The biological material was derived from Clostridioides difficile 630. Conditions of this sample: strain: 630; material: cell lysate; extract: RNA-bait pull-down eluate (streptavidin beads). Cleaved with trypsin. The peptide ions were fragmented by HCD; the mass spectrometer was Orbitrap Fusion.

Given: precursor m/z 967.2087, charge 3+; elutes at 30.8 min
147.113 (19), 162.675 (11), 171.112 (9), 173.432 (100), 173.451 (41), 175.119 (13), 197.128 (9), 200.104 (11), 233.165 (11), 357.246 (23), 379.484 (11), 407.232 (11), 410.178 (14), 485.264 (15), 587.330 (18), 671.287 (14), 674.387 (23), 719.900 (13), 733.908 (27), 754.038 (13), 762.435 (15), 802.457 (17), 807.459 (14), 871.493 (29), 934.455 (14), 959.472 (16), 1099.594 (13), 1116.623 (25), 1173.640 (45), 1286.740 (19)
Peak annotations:
ion	m/z
y_1	147.113
y_7	762.435
y_11	1116.623
y_12	1173.640
y_12++	587.330
y_13	1286.740
b_5	485.264
b_14++	733.908
b_15++	807.459
y_11-NH3	1099.594
What it could be:
1. AGLKDPNRPIGSFLFLGPTGVGKTELSK, probability 90%
Molecular formula: C132H215N35O38; Monoisotopic mass: 2898.5967 Da; Matched intensity: 34%; Bonds covered: 7 of 27; Residues whose order the peaks leave open: A1-D5, P6-L14, P18-V21, G22-S27